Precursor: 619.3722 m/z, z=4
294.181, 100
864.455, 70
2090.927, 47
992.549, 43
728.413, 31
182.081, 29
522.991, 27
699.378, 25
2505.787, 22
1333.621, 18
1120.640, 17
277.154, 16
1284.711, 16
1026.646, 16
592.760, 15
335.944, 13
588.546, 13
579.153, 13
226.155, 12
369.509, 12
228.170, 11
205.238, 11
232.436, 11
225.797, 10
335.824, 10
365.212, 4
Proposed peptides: {"TARRKDAKSVKIKKNKDNVKF": "high, 90%"}
Chemical formula: C108H192N36O30 | Theoretical neutral mass: 2473.4605 Da | Mass error: -0.3 ppm | Intensity explained: 47% | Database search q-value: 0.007 | Source protein: Large ribosomal subunit protein eL38 (RPL38, P63173) | Position in protein: 14-34 | Taxon: Homo sapiens | Order not shown by the fragments: T1-D6, A7-I12, N15-V19, K20-F21
Explained peaks: 228.170 is VK internal; 277.154 is y2-NH3; 294.181 is y2; 728.413 is b6; 864.455 is y7; 992.549 is y8; 1120.640 is y9

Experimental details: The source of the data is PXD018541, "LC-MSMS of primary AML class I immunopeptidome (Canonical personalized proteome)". Organism: Homo sapiens. Sample details: material: leukemic blasts; clinical group: acute myeloid leukemia; extract: MHC class I peptides. The peptides were measured without protease digestion. What were the spectra measured on? Q Exactive HF.